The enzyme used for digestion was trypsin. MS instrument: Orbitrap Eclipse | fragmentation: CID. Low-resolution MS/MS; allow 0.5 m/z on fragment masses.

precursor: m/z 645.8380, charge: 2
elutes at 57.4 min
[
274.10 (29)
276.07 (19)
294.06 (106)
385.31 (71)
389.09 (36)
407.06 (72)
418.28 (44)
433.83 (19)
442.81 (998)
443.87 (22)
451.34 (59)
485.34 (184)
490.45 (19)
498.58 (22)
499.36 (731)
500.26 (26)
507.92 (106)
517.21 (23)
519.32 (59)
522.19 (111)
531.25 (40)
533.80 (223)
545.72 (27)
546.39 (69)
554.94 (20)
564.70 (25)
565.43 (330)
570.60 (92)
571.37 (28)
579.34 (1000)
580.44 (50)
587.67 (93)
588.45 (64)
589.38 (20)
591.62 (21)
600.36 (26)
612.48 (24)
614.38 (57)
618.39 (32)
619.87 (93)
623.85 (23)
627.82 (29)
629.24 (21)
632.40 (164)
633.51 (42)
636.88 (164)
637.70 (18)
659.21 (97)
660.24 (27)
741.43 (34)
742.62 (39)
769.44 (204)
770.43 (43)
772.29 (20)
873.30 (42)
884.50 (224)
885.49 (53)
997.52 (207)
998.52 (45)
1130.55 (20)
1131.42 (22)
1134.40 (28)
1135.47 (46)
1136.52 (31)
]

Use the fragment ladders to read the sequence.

With m/z 645.8380 and charge 2+, the precursor has a neutral mass of 1289.661 Da.

With water plus a proton (19.018) as the starting point, the y ladder from the C-terminus reads:
y2 294.06: +275.04 = possibly C(+57.02) + D, or F + Q, or M(+15.99) + Q
y3 407.06: +113.00 = L/I
y4 522.19: +115.13 = D
y5 659.21: +137.02 = H
y6 772.29: +113.08 = L/I
y7 873.30: +101.01 = T
From the final y ion to the full peptide (MH+): 417.37 = L/I with the terminal +304.21

b series from the N-terminal end, starting value H+ (1.007):
b1 418.28: +417.27 = L/I with the terminal +304.21
b2 519.32: +101.04 = T
b3 632.40: +113.08 = L/I
b4 769.44: +137.04 = H
b5 884.50: +115.06 = D
b6 997.52: +113.02 = L/I
Gap between the last b ion and the whole peptide (MH+, less water): 275.14 = possibly C(+57.02) + D, or F + Q, or M(+15.99) + Q

These steps get as far as [TMTpro]-LTLHDL<gap 275.04>, leaving the gaps open. L = Leu or Ile.

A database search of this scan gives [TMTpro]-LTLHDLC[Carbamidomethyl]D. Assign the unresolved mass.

The gap of 275.04 is C[Carbamidomethyl]D, calculated 275.058.
Whole peptide: calculated 1289.661 Da, measured 1289.661.

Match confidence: 99%
Labelled peaks:
| m/z | ion |
|---|---|
| 276.07 | y2-H2O |
| 294.06 | y2 |
| 389.09 | y3-H2O |
| 407.06 | y3 |
| 418.28 | b1 |
| 442.81 | b5^2 |
| 499.36 | b6^2 |
| 519.32 | b2 |
| 522.19 | y4 |
| 579.34 | b7^2 |
| 614.38 | b3-H2O |
| 632.40 | b3 |
| 633.51 | b3+i |
| 636.88 | prec-H2O^2 |
| 659.21 | y5 |
| 660.24 | y5+i |
| 741.43 | a4 |
| 769.44 | b4 |
| 770.43 | b4+i |
| 772.29 | y6 |
| 873.30 | y7 |
| 884.50 | b5 |
| 885.49 | b5+i |
| 997.52 | b6 |
| 998.52 | b6+i |